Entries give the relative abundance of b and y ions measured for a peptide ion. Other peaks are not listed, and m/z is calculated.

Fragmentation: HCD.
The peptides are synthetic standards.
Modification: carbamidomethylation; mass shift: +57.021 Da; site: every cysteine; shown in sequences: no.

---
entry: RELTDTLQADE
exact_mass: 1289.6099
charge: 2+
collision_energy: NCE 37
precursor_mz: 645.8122
mz: [148.060,263.087,286.151,334.124,358.682,399.235,415.224,462.183,500.283,514.772,615.310,716.357,829.441,957.500,1005.474,1028.537,1143.564]
intensity: [43,38,8,6,5,15,1,3,9,2,79,100,62,49,2,12,8]
assignment: ["y1","y2","b2","y3","b6^2","b3","b7^2","y4","b4","b9^2","b5","b6","b7","b8","y9","b9","b10"]

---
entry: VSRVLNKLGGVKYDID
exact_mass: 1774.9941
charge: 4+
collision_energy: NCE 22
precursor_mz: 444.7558
mz: [134.045,187.108,221.642,247.129,278.184,335.206,342.214,343.209,375.236,399.253,417.935,442.277,455.795,472.289,484.306,490.258,510.631,512.817,530.638,548.326,554.306,555.361,559.649,562.351,611.327,626.398,653.314,667.869,669.404,707.930,717.404,765.444,797.499,866.425,979.509]
intensity: [89,1,1,3,1,1,1,1,1,4,1,1,13,2,2,1,92,3,6,94,7,2,100,10,3,7,2,1,2,5,1,20,2,2,1]
assignment: ["y1","b2","b4^2","y2","b5^2","b6^2","b10^3","b3","b11^3","b7^2","b12^3","b4","b8^2","b13^3","b9^2","y9^2","b14^3","b10^2","y14^3","b15^3","y10^2","b5","y15^3","b11^2","y11^2","b12^2","y5","y12^2","b6","b13^2","y13^2","b14^2","b7","y8","y9"]

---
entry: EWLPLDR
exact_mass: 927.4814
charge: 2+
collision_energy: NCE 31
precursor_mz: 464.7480
mz: [175.119,250.645,290.146,307.187,316.129,403.230,429.213,500.283,613.367,799.446]
intensity: [12,27,3,2,11,7,1,100,25,1]
assignment: ["y1","y4^2","y2","y5^2","b2","y3","b3","y4","y5","y6"]

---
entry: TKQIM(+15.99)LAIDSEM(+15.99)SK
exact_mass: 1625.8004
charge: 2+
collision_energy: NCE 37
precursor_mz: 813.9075
mz: [147.113,230.150,234.145,358.208,381.180,471.293,597.255,618.328,712.282,731.412,825.366,896.403,1009.487]
intensity: [45,100,41,98,44,30,55,10,47,8,34,39,33]
assignment: ["y1","b2","y2","b3","y3","b4","y5","b5","y6","b6","y7","y8","y9"]

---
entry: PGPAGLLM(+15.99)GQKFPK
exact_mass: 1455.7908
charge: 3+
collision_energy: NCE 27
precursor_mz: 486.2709
mz: [147.113,155.081,244.166,252.134,323.171,380.193,391.234,426.226,493.277,567.821,603.339,606.361,607.324,651.866,680.376,704.409,851.444]
intensity: [36,50,51,6,12,13,12,14,46,31,35,17,10,82,100,27,16]
assignment: ["y1","b2","y2","b3","b4","b5","y3","y7^2","b6","y10^2","y11^2","b7","b12^2","y12^2","y13^2","y6","y7"]

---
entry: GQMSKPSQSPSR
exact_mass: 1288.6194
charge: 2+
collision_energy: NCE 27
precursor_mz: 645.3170
mz: [175.119,186.087,317.128,359.204,404.160,443.741,446.236,487.257,532.255,552.777,616.806,661.326,758.379,844.398,886.474,931.430,973.506,1104.547]
intensity: [2,20,10,2,15,5,4,9,5,16,1,2,100,2,9,1,16,10]
assignment: ["y1","b2","b3","y3","b4","y8^2","y4","y9^2","b5","y10^2","y11^2","y6","y7","b8","y8","b9","y9","y10"]

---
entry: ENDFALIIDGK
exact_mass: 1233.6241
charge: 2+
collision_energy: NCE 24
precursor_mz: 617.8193
mz: [147.113,204.134,244.093,319.161,359.120,432.245,438.763,496.277,506.188,545.329,553.298,577.225,658.413,690.309,729.451,803.393,876.519,916.477,991.546,1031.504,1105.589]
intensity: [2,22,14,43,17,84,3,1,5,96,2,7,94,9,100,5,32,1,38,1,3]
assignment: ["y1","y2","b2","y3","b3","y4","y8^2","y9^2","b4","y5","y10^2","b5","y6","b6","y7","b7","y8","b8","y9","b9","y10"]

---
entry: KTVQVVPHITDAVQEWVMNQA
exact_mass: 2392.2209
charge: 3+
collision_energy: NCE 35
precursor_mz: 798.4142
mz: [218.114,230.150,329.218,332.156,445.266,457.277,463.197,501.808,552.332,556.345,562.265,609.846,645.364,655.414,694.898,752.466,758.928,823.449,889.525,916.489,1002.609]
intensity: [56,14,9,40,26,10,21,10,12,28,9,46,100,80,52,9,48,99,15,19,13]
assignment: ["y2","b2","b3","y3","b8^2","b4","y4","b9^2","b10^2","b5","y5","b11^2","b12^2","b6","b13^2","b7","b14^2","b15^2","b8","b16^2","b9"]

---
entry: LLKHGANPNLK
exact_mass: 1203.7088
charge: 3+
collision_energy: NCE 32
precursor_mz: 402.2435
mz: [147.113,227.175,236.150,260.197,367.719,374.240,425.730,471.293,473.267,489.778,546.320,585.336,620.388,656.373,713.394,734.431,850.453,945.526]
intensity: [21,5,8,8,6,6,100,27,7,31,28,7,3,3,35,7,22,4]
assignment: ["y1","b2","y4^2","y2","b7^2","y3","y8^2","y4","b9^2","y9^2","y10^2","y5","b6","y6","y7","b7","y8","b9"]